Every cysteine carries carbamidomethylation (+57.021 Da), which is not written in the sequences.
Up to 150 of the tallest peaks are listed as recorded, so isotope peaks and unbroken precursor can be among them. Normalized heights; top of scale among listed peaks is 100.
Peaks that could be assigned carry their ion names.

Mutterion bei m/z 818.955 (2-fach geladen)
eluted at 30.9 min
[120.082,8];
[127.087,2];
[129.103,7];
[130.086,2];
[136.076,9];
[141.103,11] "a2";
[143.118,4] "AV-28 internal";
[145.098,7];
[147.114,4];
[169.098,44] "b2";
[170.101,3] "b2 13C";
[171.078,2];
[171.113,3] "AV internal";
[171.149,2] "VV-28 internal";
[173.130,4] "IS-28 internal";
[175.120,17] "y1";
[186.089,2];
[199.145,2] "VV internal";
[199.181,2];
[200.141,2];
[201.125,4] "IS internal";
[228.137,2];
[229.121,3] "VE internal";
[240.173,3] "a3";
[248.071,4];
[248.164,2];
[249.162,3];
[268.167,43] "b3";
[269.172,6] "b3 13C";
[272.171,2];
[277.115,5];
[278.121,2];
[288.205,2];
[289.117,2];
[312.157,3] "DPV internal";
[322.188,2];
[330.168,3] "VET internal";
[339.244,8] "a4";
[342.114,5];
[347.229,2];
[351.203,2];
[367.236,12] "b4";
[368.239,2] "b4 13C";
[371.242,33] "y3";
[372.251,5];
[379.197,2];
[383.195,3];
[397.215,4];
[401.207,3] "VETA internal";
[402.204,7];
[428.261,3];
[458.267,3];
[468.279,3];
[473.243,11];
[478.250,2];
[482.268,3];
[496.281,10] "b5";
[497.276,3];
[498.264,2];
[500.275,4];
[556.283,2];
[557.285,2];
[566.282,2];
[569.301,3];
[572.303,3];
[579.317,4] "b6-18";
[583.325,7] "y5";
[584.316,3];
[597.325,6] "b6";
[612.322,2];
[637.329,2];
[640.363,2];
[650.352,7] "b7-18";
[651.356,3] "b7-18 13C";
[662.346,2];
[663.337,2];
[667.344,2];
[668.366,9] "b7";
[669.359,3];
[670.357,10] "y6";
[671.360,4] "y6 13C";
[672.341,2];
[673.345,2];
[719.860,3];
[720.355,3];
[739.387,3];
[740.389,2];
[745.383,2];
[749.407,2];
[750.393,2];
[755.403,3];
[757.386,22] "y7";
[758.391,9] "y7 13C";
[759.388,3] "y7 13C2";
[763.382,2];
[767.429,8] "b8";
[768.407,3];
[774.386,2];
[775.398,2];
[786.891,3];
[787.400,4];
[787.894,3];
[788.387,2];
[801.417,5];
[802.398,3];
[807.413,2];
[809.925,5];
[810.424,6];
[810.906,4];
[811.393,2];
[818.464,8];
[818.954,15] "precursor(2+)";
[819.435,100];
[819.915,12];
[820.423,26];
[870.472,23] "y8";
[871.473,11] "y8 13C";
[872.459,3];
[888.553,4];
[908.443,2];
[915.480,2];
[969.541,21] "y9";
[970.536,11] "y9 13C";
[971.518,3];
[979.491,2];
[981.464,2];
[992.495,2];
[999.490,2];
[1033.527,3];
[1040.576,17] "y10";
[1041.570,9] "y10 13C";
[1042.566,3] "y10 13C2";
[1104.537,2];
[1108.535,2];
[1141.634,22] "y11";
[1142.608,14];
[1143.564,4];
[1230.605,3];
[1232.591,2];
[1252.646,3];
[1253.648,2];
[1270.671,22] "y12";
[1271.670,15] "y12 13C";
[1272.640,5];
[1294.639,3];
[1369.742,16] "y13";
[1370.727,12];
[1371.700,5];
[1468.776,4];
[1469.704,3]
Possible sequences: {"PAVVETAVISSPDPVR": "99%"}
Molecular formula: C72H121N19O24; Explained intensity: 51%; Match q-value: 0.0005; Precursor neutral mass: 1635.895 Da; Termini: one end was not made by the enzyme; Order not fixed by the main ion series: P1-A2, P12-D13, P14-V15

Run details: The sample is from Homo sapiens. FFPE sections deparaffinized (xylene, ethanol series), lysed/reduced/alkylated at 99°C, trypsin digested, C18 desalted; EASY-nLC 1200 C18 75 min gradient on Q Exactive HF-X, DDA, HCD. Sample details: material: kidney biopsy, formalin-fixed paraffin-embedded; clinical group: focal segmental glomerulosclerosis (children). Proteolysis was carried out with trypsin. Peptides were fragmented with HCD.